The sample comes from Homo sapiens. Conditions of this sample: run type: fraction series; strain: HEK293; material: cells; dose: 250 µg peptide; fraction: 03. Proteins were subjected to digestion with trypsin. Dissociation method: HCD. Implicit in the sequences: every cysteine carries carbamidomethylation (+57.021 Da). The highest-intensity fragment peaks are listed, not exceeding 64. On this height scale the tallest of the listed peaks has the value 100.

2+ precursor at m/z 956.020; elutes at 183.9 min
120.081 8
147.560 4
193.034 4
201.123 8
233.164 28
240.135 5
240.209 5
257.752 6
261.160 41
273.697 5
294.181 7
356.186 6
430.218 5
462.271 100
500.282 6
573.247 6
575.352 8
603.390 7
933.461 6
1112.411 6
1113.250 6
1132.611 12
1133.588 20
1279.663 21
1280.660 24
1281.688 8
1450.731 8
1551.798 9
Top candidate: LFVTGLFSLN(deam)QDIPAFK
Certainty: 0.55
Alternatives: LFVTGLFSLNQ(deam)DIPAFK (0.40)
Localization is not certain.
Protein: Exportin-1 (XPO1, O14980); Residues: 996-1012; Species: Homo sapiens; Measured neutral mass: 1910.025 Da
Interpreted peaks for the first candidate: [(294.18, "y2 +FK"), (462.27, "y4 +PA"), (575.35, "y5 +I"), (933.46, "y8 +N(deam)QD"), (1133.59, "y10 +SL"), (1280.66, "y11 +F"), (1450.73, "y13 +GL"), (1551.80, "y14 +T"), (261.16, "b2 +LF"), (500.28, "b5-H2O"), (233.16, "a2"), (201.12, "internal VT"), (120.08, "imm. F")]